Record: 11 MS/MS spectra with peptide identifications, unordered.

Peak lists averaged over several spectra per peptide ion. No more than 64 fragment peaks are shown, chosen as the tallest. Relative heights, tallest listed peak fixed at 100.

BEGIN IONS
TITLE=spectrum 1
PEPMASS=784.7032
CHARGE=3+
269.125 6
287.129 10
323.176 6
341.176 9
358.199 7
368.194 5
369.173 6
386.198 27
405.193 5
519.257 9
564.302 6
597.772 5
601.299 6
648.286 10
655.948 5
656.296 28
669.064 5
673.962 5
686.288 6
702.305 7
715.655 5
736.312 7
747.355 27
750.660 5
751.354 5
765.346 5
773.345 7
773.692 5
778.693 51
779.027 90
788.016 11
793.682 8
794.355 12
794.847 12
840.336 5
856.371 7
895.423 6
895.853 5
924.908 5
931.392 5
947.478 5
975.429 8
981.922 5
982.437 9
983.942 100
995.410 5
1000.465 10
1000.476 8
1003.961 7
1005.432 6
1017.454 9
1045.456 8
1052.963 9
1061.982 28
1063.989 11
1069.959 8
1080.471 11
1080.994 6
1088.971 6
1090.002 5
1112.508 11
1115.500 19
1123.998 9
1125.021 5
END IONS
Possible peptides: {"QTGVPEEDKYGNSTVVENTER": 0.99}
Monoisotopic mass: 2351.0877 Da; Share of listed intensity explained: 60%; Order not fixed by the main ion series: P5-D8, K9-S13, T14-V15, N18-R21
Ions assigned:
ion	m/z
y4	519.257
y5	648.286
y6	747.355
y8	947.478
y17 2+	983.942
y19 2+	1061.982
y20 2+	1112.508
b3	287.129
b4	386.198
b8	856.371
y9-NH3	1017.454
y17-NH3 2+	975.429
y19-H2O 2+	1052.963
b3-H2O	269.125
b4-H2O	368.194
b4-NH3	369.173
b15-H2O 2+	794.355
b15-NH3 2+	794.847
b20-H2O 2+	1080.471
a4	358.199
prec-H2O 3+	778.693
prec-NH3 3+	779.027

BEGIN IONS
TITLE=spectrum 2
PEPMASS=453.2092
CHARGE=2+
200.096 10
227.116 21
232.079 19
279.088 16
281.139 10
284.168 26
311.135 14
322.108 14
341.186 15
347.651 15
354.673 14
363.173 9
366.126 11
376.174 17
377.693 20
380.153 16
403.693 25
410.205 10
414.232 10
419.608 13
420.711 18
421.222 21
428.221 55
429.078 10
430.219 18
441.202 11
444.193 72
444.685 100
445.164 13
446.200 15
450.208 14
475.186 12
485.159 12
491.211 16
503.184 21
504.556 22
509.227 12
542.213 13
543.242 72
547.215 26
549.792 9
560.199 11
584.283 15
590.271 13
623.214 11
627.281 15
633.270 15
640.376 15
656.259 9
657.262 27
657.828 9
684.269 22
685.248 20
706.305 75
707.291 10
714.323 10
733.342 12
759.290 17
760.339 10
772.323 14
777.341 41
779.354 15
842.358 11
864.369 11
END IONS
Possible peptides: {"QAYDSHGK": 0.99}
Monoisotopic mass: 904.4039 Da; Share of listed intensity explained: 47%; Order not fixed by the main ion series: H6-G7
Ions assigned:
ion	m/z
y3	341.186
y4	428.221
y5	543.242
y6	706.305
y7	777.341
b2	200.096
b3	363.173
b7	759.290
b7 2+	380.153
y4-H2O	410.205
y7-NH3	760.339
b5-H2O	547.215
b6-H2O	684.269
b6-NH3	685.248
prec-H2O 2+	444.193
prec-NH3 2+	444.685
int(YDS)	366.126
int(YDSH)	503.184

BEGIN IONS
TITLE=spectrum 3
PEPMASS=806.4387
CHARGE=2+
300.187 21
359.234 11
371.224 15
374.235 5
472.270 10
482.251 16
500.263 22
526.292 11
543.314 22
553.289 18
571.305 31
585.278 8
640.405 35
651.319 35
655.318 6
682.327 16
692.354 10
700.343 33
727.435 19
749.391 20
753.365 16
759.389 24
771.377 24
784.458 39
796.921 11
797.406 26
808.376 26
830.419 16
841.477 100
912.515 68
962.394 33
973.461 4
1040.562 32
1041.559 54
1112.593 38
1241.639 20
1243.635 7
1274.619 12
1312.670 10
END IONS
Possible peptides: {"SVIAEAEAGGSPALIAR": 0.99}
Monoisotopic mass: 1610.8628 Da; Share of listed intensity explained: 69%; Order not fixed by the main ion series: S1-I3, P12-L14, I15-R17
Ions assigned:
ion	m/z
y3	359.234
y6	640.405
y7	727.435
y8	784.458
y9	841.477
y10	912.515
y11	1041.559
y12	1112.593
y13	1241.639
y14	1312.670
b3	300.187
b4	371.224
b5	500.263
b6	571.305
b7	700.343
b8	771.377
b5-H2O	482.251
b6-H2O	553.289
b7-H2O	682.327
b8-H2O	753.365
a5	472.270
a6	543.314

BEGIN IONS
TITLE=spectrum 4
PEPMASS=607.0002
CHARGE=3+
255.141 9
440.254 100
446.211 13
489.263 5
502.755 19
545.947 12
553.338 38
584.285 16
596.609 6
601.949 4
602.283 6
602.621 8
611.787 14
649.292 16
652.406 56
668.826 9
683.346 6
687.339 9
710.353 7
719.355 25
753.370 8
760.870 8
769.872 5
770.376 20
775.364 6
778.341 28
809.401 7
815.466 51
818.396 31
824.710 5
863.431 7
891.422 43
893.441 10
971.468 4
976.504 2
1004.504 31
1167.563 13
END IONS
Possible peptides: {"SSSHHLELIYVIPAPR": 0.90}
Monoisotopic mass: 1817.9788 Da; Share of listed intensity explained: 67%; Order not fixed by the main ion series: S1-L6, P13-R16
Ions assigned:
ion	m/z
y4	440.254
y5	553.338
y6	652.406
y7	815.466
b6	649.292
b7	778.341
b8	891.422
b8 2+	446.211
b9	1004.504
b9 2+	502.755
b10	1167.563
b10 2+	584.285
y2-NH3	255.141
a8	863.431
a9	976.504

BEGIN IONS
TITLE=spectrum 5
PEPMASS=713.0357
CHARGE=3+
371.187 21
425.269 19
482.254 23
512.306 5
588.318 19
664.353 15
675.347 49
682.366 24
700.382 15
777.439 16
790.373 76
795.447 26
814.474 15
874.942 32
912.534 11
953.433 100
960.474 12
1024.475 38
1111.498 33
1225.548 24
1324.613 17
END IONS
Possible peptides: {"SISTPTLIVNSAYDSWQVR": 0.99}
Monoisotopic mass: 2136.0851 Da; Share of listed intensity explained: 88%; Order not fixed by the main ion series: S1-T4, P5-L7, W16-R19
Ions assigned:
ion	m/z
y4	588.318
y5	675.347
y6	790.373
y7	953.433
y8	1024.475
y9	1111.498
y10	1225.548
y11	1324.613
y15 2+	874.942
b7	700.382
b9	912.534
y17-NH3 2+	960.474
b4-H2O	371.187
b7-H2O	682.366
b8-H2O	795.447
int(PTLI)	425.269

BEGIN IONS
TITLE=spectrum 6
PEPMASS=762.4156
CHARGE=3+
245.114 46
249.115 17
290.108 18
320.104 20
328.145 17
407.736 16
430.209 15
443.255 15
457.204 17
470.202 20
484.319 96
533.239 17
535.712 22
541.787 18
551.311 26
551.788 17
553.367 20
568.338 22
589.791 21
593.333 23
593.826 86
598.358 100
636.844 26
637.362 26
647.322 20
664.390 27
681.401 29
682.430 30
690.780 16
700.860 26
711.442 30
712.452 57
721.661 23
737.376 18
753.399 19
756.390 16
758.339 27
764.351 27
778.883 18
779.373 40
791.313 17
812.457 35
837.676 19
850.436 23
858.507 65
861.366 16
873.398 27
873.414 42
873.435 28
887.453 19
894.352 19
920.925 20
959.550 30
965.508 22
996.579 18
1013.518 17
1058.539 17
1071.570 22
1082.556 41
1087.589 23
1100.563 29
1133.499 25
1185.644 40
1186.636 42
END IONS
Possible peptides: {"QLVNLLMSNSPETFLNPVIR": 0.90}
Monoisotopic mass: 2284.2249 Da; Share of listed intensity explained: 40%; Order not fixed by the main ion series: Q1-L5, L6-M7, S8-N9, P11-E12, P17-R20
Ions assigned:
ion	m/z
y4	484.319
y5	598.358
y6	711.442
y7	858.507
y8	959.550
y10	1185.644
y10 2+	593.333
y11 2+	636.844
y13 2+	737.376
b5	568.338
b7	812.457
b10	1100.563
y9-NH3	1071.570
y15-H2O 2+	850.436
b5-NH3	551.311
b6-NH3	664.390
b10-H2O	1082.556
int(PET)	328.145
y10 M+1	1186.636

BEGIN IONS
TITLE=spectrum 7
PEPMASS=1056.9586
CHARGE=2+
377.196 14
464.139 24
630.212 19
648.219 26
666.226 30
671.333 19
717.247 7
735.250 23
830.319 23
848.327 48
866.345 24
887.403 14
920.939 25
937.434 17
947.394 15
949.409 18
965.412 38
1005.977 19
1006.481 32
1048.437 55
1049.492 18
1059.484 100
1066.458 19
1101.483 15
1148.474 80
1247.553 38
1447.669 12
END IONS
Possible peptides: {"TDSC[+57.0215]TTSIVTC[+57.0215]SEFFTEK": 0.90}
Monoisotopic mass: 2111.9027 Da; Share of listed intensity explained: 62%; Order not fixed by the main ion series: T1-C4, S7-I8, S12-E13, T16-K18
Ions assigned:
ion	m/z
y3	377.196
y5	671.333
y7	887.403
y9	1148.474
y10	1247.553
y12	1447.669
b4	464.139
b6	666.226
b8	866.345
b9	965.412
b10	1066.458
b6-H2O	648.219
b7-H2O	735.250
b8-H2O	848.327
b9-H2O	947.394
prec-NH3 2+	1048.437

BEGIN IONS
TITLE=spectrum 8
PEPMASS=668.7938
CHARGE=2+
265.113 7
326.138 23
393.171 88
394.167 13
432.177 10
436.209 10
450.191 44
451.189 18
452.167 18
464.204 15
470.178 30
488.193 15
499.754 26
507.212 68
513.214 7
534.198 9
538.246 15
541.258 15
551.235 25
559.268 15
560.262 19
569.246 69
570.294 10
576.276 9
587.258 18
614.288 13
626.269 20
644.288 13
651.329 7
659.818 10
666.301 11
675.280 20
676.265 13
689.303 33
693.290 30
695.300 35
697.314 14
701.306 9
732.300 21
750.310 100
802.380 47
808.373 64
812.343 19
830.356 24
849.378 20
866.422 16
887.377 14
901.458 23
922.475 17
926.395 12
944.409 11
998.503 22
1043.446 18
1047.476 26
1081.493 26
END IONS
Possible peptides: {"SDSPTVGWGGPGGY": 0.99}
Monoisotopic mass: 1335.5731 Da; Share of listed intensity explained: 48%; Order not fixed by the main ion series: S1-S3, P4-T5, P11-Y14
Ions assigned:
ion	m/z
y4	393.171
y5	450.191
y6	507.212
y7	693.290
y8	750.310
y9	849.378
y11	1047.476
b5	488.193
b6	587.258
b8	830.356
b9	887.377
b5-H2O	470.178
b6-H2O	569.246
b7-H2O	626.269
b8-H2O	812.343
b10-H2O	926.395
a6	559.268
y5 M+1	451.189

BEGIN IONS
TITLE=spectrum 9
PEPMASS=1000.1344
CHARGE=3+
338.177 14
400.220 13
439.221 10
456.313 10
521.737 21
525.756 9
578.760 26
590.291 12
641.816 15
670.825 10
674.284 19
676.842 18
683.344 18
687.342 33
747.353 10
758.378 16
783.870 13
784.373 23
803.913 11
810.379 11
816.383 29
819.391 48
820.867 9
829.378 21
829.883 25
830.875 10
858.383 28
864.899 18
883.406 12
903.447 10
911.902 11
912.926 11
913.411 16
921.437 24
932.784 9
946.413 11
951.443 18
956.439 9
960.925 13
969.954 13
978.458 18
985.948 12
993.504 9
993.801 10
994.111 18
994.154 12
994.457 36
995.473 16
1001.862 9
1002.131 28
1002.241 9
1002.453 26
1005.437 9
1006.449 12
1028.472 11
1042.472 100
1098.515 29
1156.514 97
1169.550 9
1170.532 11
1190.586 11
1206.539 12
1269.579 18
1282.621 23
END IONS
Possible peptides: {"QIGTPWADGTAAISQ[+0.9840]C[+57.0215]AINPEETFTYR": 0.85, "Q[+0.9840]IGTPWADGTAAISQC[+57.0215]AINPEETFTYR": 0.15}
The peaks do not settle the modification site.
Monoisotopic mass: 2997.3815 Da; Share of listed intensity explained: 43%; Order not fixed by the main ion series: Q1-T4, P5-W6, A7-A11, S14-C16, P20-E21, T23-F24, Y26-R27
Ions assigned (first sequence):
ion	m/z
y2	338.177
y3	439.221
y5	687.342
y6	816.383
y8	1042.472
y8 2+	521.737
y9	1156.514
y9 2+	578.760
y10	1269.579
y11 2+	670.825
b4	400.220
b6	683.344
b11	1098.515
b12	1169.550
b13	1282.621
y18-NH3 2+	1028.472
prec-H2O 3+	994.111
prec-NH3 3+	994.457

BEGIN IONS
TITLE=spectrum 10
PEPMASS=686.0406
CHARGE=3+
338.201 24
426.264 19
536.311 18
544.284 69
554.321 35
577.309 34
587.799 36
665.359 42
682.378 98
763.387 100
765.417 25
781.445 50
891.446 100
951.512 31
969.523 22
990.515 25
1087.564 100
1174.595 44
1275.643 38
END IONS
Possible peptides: {"QILAQQVTSPVQWETTVK": 0.99}
Monoisotopic mass: 2055.1001 Da; Share of listed intensity explained: 97%; Order not fixed by the main ion series: Q1-A4, E14-K18
Ions assigned:
ion	m/z
y5	577.309
y6	763.387
y7	891.446
y8	990.515
y9	1087.564
y9 2+	544.284
y10	1174.595
y10 2+	587.799
y11	1275.643
b4	426.264
b5	554.321
b6	682.378
b7	781.445
b9	969.523
b3-NH3	338.201
b5-H2O	536.311
b6-NH3	665.359
b9-H2O	951.512

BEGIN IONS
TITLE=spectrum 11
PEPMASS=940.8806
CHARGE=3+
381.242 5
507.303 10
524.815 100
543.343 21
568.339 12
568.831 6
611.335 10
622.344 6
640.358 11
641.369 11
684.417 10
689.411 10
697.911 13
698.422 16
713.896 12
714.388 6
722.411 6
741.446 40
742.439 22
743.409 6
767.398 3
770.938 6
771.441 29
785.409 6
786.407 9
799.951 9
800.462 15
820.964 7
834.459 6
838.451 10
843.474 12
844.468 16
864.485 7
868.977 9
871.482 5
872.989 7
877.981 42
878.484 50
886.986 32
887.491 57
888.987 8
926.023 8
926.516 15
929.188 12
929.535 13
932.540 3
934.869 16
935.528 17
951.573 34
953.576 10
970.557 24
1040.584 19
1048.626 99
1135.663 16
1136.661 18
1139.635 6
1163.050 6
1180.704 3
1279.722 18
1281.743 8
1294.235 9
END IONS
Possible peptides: {"SQKPGIIFVPLTLFGSSPPIPTPVLSK": 0.99}
Monoisotopic mass: 2819.6201 Da; Share of listed intensity explained: 85%; Order not fixed by the main ion series: S1-I6, I7-F8, P10-L11, P19-I20, P21-T22, P23-L25, S26-K27
Ions assigned:
ion	m/z
y5	543.343
y7	741.446
y9	951.573
y10	1048.626
y10 2+	524.815
y11	1135.663
y11 2+	568.339
y13	1279.722
y13 2+	640.358
y14 2+	713.896
y16 2+	820.964
y18 2+	926.023
b6	611.335
b8	871.482
b9	970.557
b11	1180.704
b12	1281.743
b12 2+	641.369
b13 2+	697.911
b14 2+	771.441
b15 2+	799.951
b16 2+	843.474
b17 2+	886.986
b18 2+	935.528
b20 2+	1040.584
b22 2+	1139.635
b25 2+	1294.235
y17-NH3 2+	868.977
b13-NH3 2+	689.411
b16-H2O 2+	834.459
b17-H2O 2+	877.981
b17-NH3 2+	878.484
b18-H2O 2+	926.516
prec-H2O 3+	934.869
int(PGII)	381.242
y11 2+ M+1	568.831
b13 2+ M+1	698.422
y14 2+ M+1	714.388
y7 M+1	742.439
b15 2+ M+1	800.462
b17 2+ M+1	887.491
y11 M+1	1136.661

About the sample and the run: The sample under study is from Zea mays. Dissociation method: CID.